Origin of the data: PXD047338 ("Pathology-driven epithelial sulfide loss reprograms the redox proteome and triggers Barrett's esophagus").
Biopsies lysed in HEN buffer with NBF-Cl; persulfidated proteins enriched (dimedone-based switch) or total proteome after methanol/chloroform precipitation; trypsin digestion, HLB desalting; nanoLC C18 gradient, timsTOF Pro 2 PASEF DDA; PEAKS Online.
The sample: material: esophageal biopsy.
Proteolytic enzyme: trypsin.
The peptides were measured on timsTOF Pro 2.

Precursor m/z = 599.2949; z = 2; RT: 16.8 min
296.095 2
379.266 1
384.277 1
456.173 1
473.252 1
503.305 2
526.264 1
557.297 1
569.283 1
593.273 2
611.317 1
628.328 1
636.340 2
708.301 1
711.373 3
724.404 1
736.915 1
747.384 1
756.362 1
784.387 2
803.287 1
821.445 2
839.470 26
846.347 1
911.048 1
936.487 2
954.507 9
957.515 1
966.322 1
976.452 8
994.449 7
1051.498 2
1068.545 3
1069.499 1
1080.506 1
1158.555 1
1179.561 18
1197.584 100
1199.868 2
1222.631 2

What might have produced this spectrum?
{"ENDPIRGPDGK": "confident, 99%"}

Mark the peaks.
1197.58 → prec
839.47 → y8
954.51 → y9
976.45 → b9-H2O
994.45 → b9
1068.55 → y10
1051.50 → b10
936.49 → y9-H2O
526.26 → y10-NH3 2+
724.40 → y7-H2O
611.32 → y6-H2O
456.17 → b4

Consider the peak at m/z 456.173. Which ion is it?
m/z 456.173 = b4; the first 4 residues (ENDP), charge 1+.